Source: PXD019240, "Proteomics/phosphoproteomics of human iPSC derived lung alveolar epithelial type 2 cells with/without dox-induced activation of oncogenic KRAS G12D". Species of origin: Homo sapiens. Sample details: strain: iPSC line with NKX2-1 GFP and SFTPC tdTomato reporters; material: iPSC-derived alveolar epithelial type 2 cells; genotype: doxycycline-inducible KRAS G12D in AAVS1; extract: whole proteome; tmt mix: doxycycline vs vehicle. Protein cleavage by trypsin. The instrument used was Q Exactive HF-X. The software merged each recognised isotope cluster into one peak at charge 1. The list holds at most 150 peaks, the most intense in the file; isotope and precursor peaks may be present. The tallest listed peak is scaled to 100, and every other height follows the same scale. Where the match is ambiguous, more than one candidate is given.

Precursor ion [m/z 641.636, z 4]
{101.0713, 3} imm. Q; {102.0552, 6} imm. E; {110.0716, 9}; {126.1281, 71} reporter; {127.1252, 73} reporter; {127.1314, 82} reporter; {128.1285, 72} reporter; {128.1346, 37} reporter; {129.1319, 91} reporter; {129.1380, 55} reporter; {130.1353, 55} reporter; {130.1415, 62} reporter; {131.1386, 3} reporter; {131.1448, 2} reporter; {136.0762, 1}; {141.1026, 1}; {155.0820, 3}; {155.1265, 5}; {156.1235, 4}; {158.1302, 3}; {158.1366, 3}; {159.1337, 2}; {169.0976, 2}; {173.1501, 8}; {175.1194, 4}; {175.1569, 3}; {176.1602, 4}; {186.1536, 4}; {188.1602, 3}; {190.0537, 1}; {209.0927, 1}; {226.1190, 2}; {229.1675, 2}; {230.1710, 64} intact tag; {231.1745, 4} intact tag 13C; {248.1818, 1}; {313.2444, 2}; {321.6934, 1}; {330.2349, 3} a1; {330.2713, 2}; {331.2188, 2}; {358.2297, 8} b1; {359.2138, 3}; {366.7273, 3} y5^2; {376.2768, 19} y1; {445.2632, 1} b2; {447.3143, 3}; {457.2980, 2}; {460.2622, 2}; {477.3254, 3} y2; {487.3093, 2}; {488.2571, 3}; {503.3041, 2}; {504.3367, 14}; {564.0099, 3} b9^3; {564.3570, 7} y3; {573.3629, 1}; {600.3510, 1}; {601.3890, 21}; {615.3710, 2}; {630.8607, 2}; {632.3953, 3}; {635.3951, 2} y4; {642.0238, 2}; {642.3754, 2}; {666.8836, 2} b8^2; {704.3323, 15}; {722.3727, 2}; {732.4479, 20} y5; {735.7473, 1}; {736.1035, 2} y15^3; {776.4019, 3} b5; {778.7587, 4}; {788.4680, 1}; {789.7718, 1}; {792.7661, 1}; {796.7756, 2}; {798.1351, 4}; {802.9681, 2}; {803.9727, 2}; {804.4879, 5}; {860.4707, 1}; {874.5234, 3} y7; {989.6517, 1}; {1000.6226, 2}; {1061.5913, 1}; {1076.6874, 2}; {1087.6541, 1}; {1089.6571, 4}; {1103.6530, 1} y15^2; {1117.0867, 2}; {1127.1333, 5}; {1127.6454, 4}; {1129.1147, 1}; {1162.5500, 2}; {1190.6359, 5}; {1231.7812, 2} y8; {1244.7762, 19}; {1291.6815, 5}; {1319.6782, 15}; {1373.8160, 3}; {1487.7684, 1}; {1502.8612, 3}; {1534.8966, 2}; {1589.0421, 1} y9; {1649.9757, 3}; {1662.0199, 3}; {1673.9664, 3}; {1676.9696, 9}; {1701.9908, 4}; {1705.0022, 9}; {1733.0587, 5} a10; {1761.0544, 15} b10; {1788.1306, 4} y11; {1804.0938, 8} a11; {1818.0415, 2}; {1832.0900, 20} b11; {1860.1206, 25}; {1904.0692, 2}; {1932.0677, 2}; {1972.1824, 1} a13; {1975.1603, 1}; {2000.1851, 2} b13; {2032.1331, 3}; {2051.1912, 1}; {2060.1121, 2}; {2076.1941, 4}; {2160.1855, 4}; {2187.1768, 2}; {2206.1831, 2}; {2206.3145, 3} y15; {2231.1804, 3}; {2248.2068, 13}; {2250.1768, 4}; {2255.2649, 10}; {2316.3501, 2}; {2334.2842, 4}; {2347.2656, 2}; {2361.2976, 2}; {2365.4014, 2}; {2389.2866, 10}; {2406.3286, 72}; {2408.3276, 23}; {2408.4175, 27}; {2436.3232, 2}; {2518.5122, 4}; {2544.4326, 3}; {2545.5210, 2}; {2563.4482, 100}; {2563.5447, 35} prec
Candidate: [TMT6plex]-QSTTEAQK[TMT6plex]K[TMT6plex]AAPASTK[TMT6plex]
Certainty: 0.99
Alternative assignments: none found
Molecular formula: C100[13C]16H199N25[15N]4O34
Backbone bonds with an ion: 12 of 15
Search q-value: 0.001
Taxon: Homo sapiens
Order taken from the database: T3-E5, A6-Q7